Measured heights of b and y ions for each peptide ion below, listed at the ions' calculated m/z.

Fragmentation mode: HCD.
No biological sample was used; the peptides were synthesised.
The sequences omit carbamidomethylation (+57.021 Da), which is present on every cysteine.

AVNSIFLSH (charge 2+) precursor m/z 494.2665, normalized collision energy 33
156.077, 100 (y1)
171.113, 49 (b2)
243.109, 85 (y2)
285.156, 10 (b3)
356.193, 36 (y3)
372.188, 6 (b4)
503.261, 67 (y4)
616.345, 23 (y5)
703.377, 19 (y6)
817.420, 48 (y7)

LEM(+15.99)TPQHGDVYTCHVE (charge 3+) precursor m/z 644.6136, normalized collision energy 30
148.060, 15 (y1)
243.134, 88 (b2)
247.129, 18 (y2)
323.137, 2 (y5 2+)
384.188, 35 (y3)
390.169, 20 (b3)
404.668, 5 (y6 2+)
491.217, 6 (b4)
513.221, 11 (b9 2+)
544.218, 19 (y4)
562.756, 3 (b10 2+)
588.270, 3 (b5)
608.756, 24 (y10 2+)
672.786, 3 (y11 2+)
694.811, 4 (b12 2+)
716.328, 3 (b6)
721.312, 100 (y12 2+)
771.836, 59 (y13 2+)
808.329, 27 (y6)
845.353, 79 (y14 2+)
892.890, 4 (b15 2+)
907.398, 13 (y7)
909.875, 39 (y15 2+)
1022.425, 8 (y8)
1025.436, 4 (b9)
1079.446, 24 (y9)
1124.504, 3 (b10)
1216.505, 16 (y10)
1441.616, 4 (y12)

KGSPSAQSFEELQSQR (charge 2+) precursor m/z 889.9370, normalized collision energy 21
175.119, 1 (y1)
273.156, 1 (b3)
390.210, 1 (y3)
518.268, 1 (y4)
528.278, 1 (b6)
631.352, 1 (y5)
656.336, 1 (b7)
743.368, 1 (b8)
753.863, 1 (y13 2+)
760.395, 1 (y6)
797.379, 1 (y14 2+)
825.890, 1 (y15 2+)
889.437, 5 (y7)
890.437, 100 (b9)
1019.479, 1 (b10)
1036.506, 1 (y8)
1123.538, 1 (y9)
1148.522, 1 (b11)
1251.596, 1 (y10)
1261.606, 1 (b12)
1506.718, 1 (y13)
1650.772, 1 (y15)

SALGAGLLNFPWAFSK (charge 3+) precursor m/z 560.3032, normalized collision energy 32
147.113, 10 (y1)
159.076, 30 (b2)
234.145, 4 (y2)
272.160, 5 (b3)
329.182, 3 (b4)
368.195, 36 (y6 2+)
381.213, 11 (y3)
400.219, 4 (b5)
441.729, 7 (y7 2+)
452.250, 18 (y4)
457.241, 11 (b6)
570.325, 21 (b7)
638.330, 19 (y5)
683.409, 7 (b8)
735.382, 100 (y6)
797.452, 7 (b9)
882.451, 22 (y7)
996.494, 32 (y8)
1109.578, 12 (y9)

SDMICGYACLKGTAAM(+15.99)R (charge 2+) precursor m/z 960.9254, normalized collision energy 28
175.119, 15 (y1)
334.107, 59 (b3)
447.191, 15 (b4)
622.298, 100 (y6)
657.818, 20 (y12 2+)
737.834, 73 (y13 2+)
750.393, 20 (y7)
794.376, 45 (y14 2+)
827.306, 14 (b7)
859.896, 61 (y15 2+)
1023.507, 38 (y9)
1094.545, 46 (y10)
1314.629, 18 (y12)
1474.660, 36 (y13)

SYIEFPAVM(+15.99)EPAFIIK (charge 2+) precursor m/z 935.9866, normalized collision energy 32
147.113, 17 (y1)
251.103, 69 (b2)
260.197, 13 (y2)
364.187, 39 (b3)
493.229, 36 (b4)
616.341, 42 (y11 2+)
688.439, 40 (y6)
689.876, 15 (y12 2+)
964.517, 22 (y8)
1134.623, 12 (y10)
1231.676, 100 (y11)
1378.744, 19 (y12)

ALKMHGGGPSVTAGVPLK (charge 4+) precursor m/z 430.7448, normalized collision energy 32
147.113, 24 (y1)
179.128, 1 (y3 2+)
185.128, 11 (b2)
260.197, 10 (y2)
291.165, 1 (b5 2+)
312.829, 3 (b10 3+)
343.216, 2 (y7 2+)
357.250, 100 (y3)
376.697, 13 (b8 2+)
379.534, 1 (b12 3+)
403.213, 3 (b13 3+)
422.220, 1 (b14 3+)
425.224, 5 (b9 2+)
455.243, 1 (b15 3+)
456.318, 4 (y4)
468.740, 31 (b10 2+)
513.340, 39 (y5)
518.274, 4 (b11 2+)
568.798, 1 (b12 2+)
581.323, 6 (b5)
584.377, 34 (y6)
638.344, 1 (b6)
682.361, 1 (b15 2+)
685.424, 16 (y7)
695.366, 1 (b7)
936.472, 6 (b10)

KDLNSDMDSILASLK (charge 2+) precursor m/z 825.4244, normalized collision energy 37
147.113, 100 (y1)
244.129, 53 (b2)
260.197, 52 (y2)
347.229, 99 (y3)
357.213, 48 (b3)
418.266, 93 (y4)
460.195, 3 (b8 2+)
471.256, 10 (b4)
503.711, 12 (b9 2+)
531.350, 72 (y5)
558.288, 4 (b5)
560.253, 7 (b10 2+)
644.434, 12 (y6)
673.315, 26 (b6)
731.466, 32 (y7)
804.356, 16 (b7)
846.493, 26 (y8)
919.383, 29 (b8)
977.534, 26 (y9)
1006.415, 70 (b9)
1092.561, 27 (y10)
1119.499, 78 (b10)
1179.593, 40 (y11)
1232.583, 15 (b11)
1293.635, 20 (y12)
1303.620, 4 (b12)
1390.652, 3 (b13)
1406.720, 12 (y13)
1521.746, 13 (y14)